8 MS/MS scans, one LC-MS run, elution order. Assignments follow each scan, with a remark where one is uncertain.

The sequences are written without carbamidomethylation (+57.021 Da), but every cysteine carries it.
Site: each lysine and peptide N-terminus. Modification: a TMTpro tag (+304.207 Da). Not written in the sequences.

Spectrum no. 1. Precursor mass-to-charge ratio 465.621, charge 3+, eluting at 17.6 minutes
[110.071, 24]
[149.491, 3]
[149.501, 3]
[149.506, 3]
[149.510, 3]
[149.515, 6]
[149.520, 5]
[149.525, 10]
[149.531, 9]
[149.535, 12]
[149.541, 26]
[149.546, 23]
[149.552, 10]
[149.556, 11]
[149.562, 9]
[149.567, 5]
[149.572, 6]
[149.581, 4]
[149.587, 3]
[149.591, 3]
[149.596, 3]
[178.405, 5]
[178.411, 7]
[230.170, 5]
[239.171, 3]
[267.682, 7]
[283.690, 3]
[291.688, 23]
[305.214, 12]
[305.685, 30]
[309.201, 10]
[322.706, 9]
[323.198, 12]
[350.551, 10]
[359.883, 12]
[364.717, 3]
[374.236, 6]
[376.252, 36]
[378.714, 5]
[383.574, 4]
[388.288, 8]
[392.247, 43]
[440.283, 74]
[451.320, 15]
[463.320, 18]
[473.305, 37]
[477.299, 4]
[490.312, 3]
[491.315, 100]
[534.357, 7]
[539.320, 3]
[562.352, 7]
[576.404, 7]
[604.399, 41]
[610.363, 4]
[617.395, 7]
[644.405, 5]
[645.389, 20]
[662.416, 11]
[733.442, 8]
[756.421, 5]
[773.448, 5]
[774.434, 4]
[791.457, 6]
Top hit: SVLEQT(-18.01)K
Conf.: 90%
Cleavages seen: 6 of 6
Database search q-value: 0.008
Source protein: Heat shock 70 kDa protein 4 (HSPA4, P34932)
Position in protein: 323-329
Stretches of unproven order: none
Assignments:
- y2²⁺, 267.68
- cleaved tag, 305.21
- y3-H2O²⁺, 322.71
- y3-NH3²⁺, 323.20
- b1, 392.25
- y1, 451.32
- a2, 463.32
- b2-H2O, 473.31
- b2, 491.32
- y2, 534.36
- a3, 576.40
- b3, 604.40
- y3-H2O, 644.41
- y3-NH3, 645.39
- y3, 662.42
- b4, 733.44
- y4-H2O, 773.45
- y4-NH3, 774.43
- y4, 791.46

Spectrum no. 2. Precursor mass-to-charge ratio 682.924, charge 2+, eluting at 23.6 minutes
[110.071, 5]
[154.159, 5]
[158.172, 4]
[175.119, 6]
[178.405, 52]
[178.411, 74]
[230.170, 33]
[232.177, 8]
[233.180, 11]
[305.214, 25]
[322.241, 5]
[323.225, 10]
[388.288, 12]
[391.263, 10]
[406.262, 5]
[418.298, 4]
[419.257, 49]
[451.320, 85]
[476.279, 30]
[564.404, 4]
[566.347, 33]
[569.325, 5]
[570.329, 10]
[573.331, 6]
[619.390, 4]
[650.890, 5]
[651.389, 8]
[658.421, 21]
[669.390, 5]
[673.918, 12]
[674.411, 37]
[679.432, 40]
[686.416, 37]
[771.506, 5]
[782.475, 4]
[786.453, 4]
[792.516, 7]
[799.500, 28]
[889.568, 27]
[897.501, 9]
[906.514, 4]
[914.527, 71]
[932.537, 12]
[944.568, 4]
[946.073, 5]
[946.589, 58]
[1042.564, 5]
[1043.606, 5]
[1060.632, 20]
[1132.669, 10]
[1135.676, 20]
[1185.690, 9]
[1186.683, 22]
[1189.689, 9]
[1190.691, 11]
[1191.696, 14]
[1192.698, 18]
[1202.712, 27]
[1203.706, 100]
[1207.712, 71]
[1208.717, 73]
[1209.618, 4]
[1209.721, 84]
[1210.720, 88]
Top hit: NGPILDK
Conf.: 99%
Cleavages seen: 6 of 6
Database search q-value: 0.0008
Source protein: Paxillin (PXN, P49023)
Position in protein: 421-427
Stretches of unproven order: none
Assignments:
- cleaved tag, 305.21
- a1, 391.26
- b1, 419.26
- y1, 451.32
- b2, 476.28
- y2, 566.35
- b3, 573.33
- a4, 658.42
- b4-NH3, 669.39
- parent-H2O²⁺, 673.92
- parent-NH3²⁺, 674.41
- y3, 679.43
- b4, 686.42
- a5, 771.51
- b5-NH3, 782.48
- y4, 792.52
- b5, 799.50
- y5, 889.57
- b6-NH3, 897.50
- b6, 914.53
- y6, 946.59

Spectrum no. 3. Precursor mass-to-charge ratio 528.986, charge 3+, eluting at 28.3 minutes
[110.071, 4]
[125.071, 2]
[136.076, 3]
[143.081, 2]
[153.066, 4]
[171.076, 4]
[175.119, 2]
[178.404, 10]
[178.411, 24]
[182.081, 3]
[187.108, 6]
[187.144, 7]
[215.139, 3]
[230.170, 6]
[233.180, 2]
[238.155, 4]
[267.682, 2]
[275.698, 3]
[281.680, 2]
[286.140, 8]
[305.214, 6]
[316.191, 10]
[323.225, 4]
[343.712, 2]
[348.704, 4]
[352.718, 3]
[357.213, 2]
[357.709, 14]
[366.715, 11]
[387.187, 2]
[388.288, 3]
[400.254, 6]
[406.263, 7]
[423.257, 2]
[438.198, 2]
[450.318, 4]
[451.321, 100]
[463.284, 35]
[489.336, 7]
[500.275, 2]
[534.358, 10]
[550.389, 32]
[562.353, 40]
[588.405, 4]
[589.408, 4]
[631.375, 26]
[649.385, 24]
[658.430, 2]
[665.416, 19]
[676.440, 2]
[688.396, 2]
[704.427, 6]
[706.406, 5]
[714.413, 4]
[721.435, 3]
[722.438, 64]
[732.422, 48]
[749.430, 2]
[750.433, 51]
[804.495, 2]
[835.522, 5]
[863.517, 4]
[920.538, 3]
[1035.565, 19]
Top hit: TGVSTLGDVK
Conf.: 99%
Cleavages seen: 9 of 9
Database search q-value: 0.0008
Source protein: Glycerol-3-phosphate phosphatase (PGP, A6NDG6)
Position in protein: 281-290
Stretches of unproven order: none
Assignments:
- VS internal, 187.11
- TL-CO internal, 187.14
- TL internal, 215.14
- y2²⁺, 275.70
- LGD internal, 286.14
- cleaved tag, 305.21
- y4-H2O²⁺, 352.72
- TLGD internal, 387.19
- b1, 406.26
- y1, 451.32
- b2, 463.28
- a3, 534.36
- y2, 550.39
- b3, 562.35
- b4-H2O, 631.38
- b4, 649.39
- y3, 665.42
- y4-H2O, 704.43
- y4, 722.44
- b5-H2O, 732.42
- b5, 750.43
- y5, 835.52
- b6, 863.52
- b7, 920.54
- b8, 1035.57

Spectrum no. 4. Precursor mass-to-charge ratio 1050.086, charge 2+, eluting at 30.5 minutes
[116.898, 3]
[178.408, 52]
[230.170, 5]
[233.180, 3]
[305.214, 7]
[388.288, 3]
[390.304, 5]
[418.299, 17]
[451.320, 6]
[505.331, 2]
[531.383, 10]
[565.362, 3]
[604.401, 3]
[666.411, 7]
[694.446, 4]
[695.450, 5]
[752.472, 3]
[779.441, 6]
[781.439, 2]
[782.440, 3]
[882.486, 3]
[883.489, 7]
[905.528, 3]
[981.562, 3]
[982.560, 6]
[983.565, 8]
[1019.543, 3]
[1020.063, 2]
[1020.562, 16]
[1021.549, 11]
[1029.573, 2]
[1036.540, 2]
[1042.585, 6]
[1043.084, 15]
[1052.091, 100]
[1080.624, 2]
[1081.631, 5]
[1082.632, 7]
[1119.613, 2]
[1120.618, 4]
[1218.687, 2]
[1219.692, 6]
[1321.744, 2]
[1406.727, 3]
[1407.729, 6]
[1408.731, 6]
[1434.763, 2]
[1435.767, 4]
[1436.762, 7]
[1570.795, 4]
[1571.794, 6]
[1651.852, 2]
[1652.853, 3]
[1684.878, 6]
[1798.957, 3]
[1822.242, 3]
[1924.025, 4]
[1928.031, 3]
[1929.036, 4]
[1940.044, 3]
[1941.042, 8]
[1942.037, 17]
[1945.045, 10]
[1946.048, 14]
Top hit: LLYGTEVHTDTNK
Conf.: 90%
Cleavages seen: 10 of 12
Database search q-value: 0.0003
Source protein: Chloride intracellular channel protein 1 (CLIC1, O00299)
Position in protein: 67-79
Stretches of unproven order: G4-E6
Assignments:
- cleaved tag, 305.21
- a1, 390.30
- b1, 418.30
- y1, 451.32
- b2, 531.38
- y2, 565.36
- y3, 666.41
- b3, 694.45
- y4, 781.44
- y5, 882.49
- b6, 981.56
- y6, 1019.54
- b7, 1080.62

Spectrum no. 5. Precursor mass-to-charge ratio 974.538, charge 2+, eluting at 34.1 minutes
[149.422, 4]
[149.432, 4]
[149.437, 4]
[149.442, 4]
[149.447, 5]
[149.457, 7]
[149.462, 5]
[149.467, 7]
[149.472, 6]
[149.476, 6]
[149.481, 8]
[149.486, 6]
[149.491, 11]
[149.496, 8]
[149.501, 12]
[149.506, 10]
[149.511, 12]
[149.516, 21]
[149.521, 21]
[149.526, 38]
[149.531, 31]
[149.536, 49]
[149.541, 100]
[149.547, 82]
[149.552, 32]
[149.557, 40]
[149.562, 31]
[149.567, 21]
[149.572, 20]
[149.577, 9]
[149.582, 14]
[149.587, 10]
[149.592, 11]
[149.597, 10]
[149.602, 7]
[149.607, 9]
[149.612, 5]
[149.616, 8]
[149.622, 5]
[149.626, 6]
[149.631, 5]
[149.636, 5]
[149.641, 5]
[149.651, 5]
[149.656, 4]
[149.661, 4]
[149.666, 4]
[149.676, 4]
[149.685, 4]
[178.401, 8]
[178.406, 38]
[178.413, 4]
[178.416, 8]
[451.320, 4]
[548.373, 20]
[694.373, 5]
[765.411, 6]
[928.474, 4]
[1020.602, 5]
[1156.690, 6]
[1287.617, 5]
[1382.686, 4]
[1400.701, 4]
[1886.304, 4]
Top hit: PEYAYGSAGSLPK
Conf.: 80%
Assignments:
- y1, 451.32
- y2, 548.37
- b3, 694.37
- b4, 765.41
- b5, 928.47
- y8, 1020.60
- b10, 1287.62
- b11-H2O, 1382.69
- b11, 1400.70

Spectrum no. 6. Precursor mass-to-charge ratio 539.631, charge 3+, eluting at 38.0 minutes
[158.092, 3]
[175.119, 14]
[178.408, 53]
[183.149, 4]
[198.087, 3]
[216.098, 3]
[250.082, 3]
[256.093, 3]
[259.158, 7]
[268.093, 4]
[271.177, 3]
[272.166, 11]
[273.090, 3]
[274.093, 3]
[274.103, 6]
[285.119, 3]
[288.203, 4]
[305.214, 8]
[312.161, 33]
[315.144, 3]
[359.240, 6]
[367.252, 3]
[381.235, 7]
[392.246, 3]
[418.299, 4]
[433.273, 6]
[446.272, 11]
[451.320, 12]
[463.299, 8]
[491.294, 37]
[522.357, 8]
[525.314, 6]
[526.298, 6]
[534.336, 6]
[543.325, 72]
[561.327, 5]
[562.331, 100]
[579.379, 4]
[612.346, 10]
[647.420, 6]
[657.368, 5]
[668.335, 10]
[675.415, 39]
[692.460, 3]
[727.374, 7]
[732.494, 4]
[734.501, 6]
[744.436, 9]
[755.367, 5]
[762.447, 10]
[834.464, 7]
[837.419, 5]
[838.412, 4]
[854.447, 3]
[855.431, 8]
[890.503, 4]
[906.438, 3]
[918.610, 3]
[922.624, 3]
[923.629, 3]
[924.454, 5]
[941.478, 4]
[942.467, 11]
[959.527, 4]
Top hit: WALSQSN(-17.03)PSALR
Conf.: 60%
Lower-ranked matches: WALSQ(-17.03)SNPSALR, probability 10%
Positional isomers that this scan does not fully resolve.
Assignments (top candidate):
- y1-NH3, 158.09
- y1, 175.12
- SQ-H2O internal, 198.09
- SQ internal, 216.10
- y2-NH3, 271.18
- y5²⁺, 272.17
- y2, 288.20
- cleaved tag, 305.21
- y6-NH3²⁺, 312.16
- y3, 359.24
- y4, 446.27
- a1, 463.30
- b1, 491.29
- y5-H2O, 525.31
- y5-NH3, 526.30
- a2, 534.34
- y5, 543.33
- b2, 562.33
- a3, 647.42
- b3, 675.42
- y7, 727.37
- b4-H2O, 744.44
- b4, 762.45
- y8-H2O, 837.42
- y8-NH3, 838.41
- y8, 855.43
- b5, 890.50
- y9-H2O, 924.45
- y9, 942.47
- b6-H2O, 959.53

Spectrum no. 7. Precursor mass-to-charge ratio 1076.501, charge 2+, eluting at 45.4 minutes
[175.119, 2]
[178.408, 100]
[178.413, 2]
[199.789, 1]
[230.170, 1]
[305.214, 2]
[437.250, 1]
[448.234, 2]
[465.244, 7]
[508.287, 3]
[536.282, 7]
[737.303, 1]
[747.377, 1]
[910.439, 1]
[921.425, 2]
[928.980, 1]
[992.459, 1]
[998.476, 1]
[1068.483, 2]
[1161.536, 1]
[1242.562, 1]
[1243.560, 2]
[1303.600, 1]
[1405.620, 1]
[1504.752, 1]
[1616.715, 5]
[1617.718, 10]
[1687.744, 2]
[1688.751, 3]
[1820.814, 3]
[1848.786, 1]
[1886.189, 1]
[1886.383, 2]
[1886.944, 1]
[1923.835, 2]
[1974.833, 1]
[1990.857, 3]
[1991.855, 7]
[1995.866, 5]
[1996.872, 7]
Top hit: CAPNYSYAALCECLR
Conf.: 99%
Cleavages seen: 9 of 14
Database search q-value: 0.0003
Source protein: NudC domain-containing protein 1 (NUDCD1, Q96RS6)
Position in protein: 501-515
Stretches of unproven order: P3-N4, S6-Y7, A9-L10, C11-E12, C13-L14
Assignments:
- y1, 175.12
- cleaved tag, 305.21
- a1, 437.25
- y3, 448.23
- b1, 465.24
- a2, 508.29
- b2, 536.28
- y5, 737.30
- b4, 747.38
- b5, 910.44
- y7, 921.43
- y8, 992.46
- y10, 1242.56
- y11, 1405.62
- y13, 1616.72
- y13 iso1, 1617.72
- y14, 1687.74
- y14 iso1, 1688.75

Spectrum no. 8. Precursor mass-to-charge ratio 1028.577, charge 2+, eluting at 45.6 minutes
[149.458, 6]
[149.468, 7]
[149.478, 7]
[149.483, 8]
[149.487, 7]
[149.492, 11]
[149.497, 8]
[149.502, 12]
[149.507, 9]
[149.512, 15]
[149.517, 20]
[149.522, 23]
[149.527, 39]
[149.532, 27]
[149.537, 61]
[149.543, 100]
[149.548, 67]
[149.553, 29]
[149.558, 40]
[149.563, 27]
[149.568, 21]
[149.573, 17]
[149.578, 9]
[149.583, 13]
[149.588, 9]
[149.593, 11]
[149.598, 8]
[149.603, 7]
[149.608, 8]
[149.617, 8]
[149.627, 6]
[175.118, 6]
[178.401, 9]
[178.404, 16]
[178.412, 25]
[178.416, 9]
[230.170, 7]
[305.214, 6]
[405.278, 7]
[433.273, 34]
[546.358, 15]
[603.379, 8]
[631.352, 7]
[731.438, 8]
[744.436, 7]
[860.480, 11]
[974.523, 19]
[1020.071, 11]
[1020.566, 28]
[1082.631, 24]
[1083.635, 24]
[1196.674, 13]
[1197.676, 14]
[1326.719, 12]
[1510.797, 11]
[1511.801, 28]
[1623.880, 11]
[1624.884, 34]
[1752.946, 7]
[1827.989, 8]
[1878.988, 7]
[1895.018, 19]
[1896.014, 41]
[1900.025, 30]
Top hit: QLGQENPQLLQQISR
Conf.: 99%
Cleavages seen: 9 of 14
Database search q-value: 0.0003
Source protein: UV excision repair protein RAD23 homolog A (RAD23A, P54725)
Position in protein: 261-275
Stretches of unproven order: P7-L9, Q11-S14
Assignments:
- y1, 175.12
- cleaved tag, 305.21
- a1, 405.28
- b1, 433.27
- b2, 546.36
- b3, 603.38
- y5, 631.35
- b4, 731.44
- y6, 744.44
- b5, 860.48
- b6, 974.52
- parent-NH3²⁺, 1020.07
- y9, 1082.63
- y9 iso1, 1083.64
- y10, 1196.67
- y10 iso1, 1197.68
- y13, 1510.80
- y14, 1623.88

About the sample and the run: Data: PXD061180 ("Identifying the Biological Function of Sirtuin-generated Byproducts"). The sample was taken from Homo sapiens. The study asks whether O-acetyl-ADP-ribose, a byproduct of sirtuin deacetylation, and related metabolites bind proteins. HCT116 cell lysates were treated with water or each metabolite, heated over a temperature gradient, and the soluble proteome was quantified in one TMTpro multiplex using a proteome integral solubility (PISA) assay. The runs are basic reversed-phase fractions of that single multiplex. HCT116 NP-40 lysates treated 30 min with 1 mM metabolite or water, heated 48-58 °C, soluble fraction pooled, SP3 trypsin/LysC digestion, TMTpro labelling, basic RP fractionation (12 fractions), nanoLC-MS/MS on Orbitrap Fusion Lumos, HCD MS2. Sample details: strain: HCT116; material: cell lysate; extract: soluble fraction after 48-58 °C heat gradient; multiplexed treatments: water control, O-acetyl-ADP-ribose, ADP-ribose, nicotinamide, NAD, AMP (1 mM each). Digestion enzyme: trypsin. Spectra were acquired by HCD fragmentation; the instrument was Orbitrap Fusion Lumos.